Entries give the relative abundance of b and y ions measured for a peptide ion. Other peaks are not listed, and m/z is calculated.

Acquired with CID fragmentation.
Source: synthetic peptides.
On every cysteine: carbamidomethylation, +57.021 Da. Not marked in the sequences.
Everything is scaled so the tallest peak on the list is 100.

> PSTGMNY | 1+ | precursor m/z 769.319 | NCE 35
<pre>
286.140|6% <b(3)>
296.124|16% <y(2)>
343.161|10% <b(4)>
427.165|6% <y(3)>
474.202|59% <b(5)>
484.186|7% <y(4)>
585.234|50% <y(5)>
588.245|100% <b(6)>
672.266|12% <y(6)>
</pre>

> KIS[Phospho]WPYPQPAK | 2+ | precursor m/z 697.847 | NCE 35
<pre>
218.150|2% <y(2)>
242.186|16% <b(2)>
270.661|2% <y(5)++>
315.203|39% <y(3)>
352.192|7% <y(6)++>
400.719|14% <y(7)++>
409.185|4% <b(3)>
428.194|2% <b(6)++>
443.261|4% <y(4)>
493.758|3% <y(8)++>
540.314|39% <y(5)>
577.258|7% <y(9)++>
589.276|4% <b(9)++>
595.264|17% <b(4)>
624.794|9% <b(10)++>
633.800|24% <y(10)++>
703.377|4% <y(6)>
800.430|100% <y(7)>
855.380|18% <b(6)>
952.433|7% <b(7)>
986.509|57% <y(8)>
1080.491|33% <b(8)>
1153.508|15% <y(9)>
1248.581|14% <b(10)>
1266.592|5% <y(10)>
</pre>

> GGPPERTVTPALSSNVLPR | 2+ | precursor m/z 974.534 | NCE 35
<pre>
385.256|8% <y(3)>
438.198|11% <b(5)>
484.324|9% <y(4)>
527.306|3% <y(10)++>
532.280|8% <b(11)++>
577.830|9% <y(11)++>
588.822|9% <b(12)++>
594.299|12% <b(6)>
598.367|6% <y(5)>
632.338|3% <b(13)++>
675.854|6% <b(14)++>
677.888|5% <y(13)++>
685.399|9% <y(6)>
695.347|5% <b(7)>
732.876|8% <b(15)++>
755.939|94% <y(14)++>
772.431|23% <y(7)>
782.410|22% <b(16)++>
794.416|20% <b(8)>
820.460|5% <y(15)++>
838.952|8% <b(17)++>
868.986|11% <y(16)++>
885.515|17% <y(8)>
887.478|8% <b(18)++>
895.463|37% <b(9)>
917.513|40% <y(17)++>
946.023|9% <y(18)++>
956.552|95% <y(9)>
992.516|3% <b(10)>
1053.605|100% <y(10)>
1063.553|12% <b(11)>
1154.653|57% <y(11)>
1176.637|28% <b(12)>
1253.721|46% <y(12)>
1263.669|9% <b(13)>
1350.701|5% <b(14)>
1354.769|43% <y(13)>
1464.744|2% <b(15)>
1563.812|8% <b(16)>
1676.897|40% <b(17)>
1773.949|8% <b(18)>
</pre>

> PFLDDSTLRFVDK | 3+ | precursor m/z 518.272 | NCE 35
<pre>
245.128|9% <b(2)>
262.140|1% <y(2)>
358.213|2% <b(3)>
473.239|4% <b(4)>
483.274|20% <y(8)++>
508.277|1% <y(4)>
540.788|7% <y(9)++>
588.266|6% <b(5)>
596.803|3% <b(10)++>
598.301|18% <y(10)++>
646.338|1% <b(11)++>
654.843|100% <y(11)++>
703.851|22% <b(12)++>
728.378|27% <y(12)++>
</pre>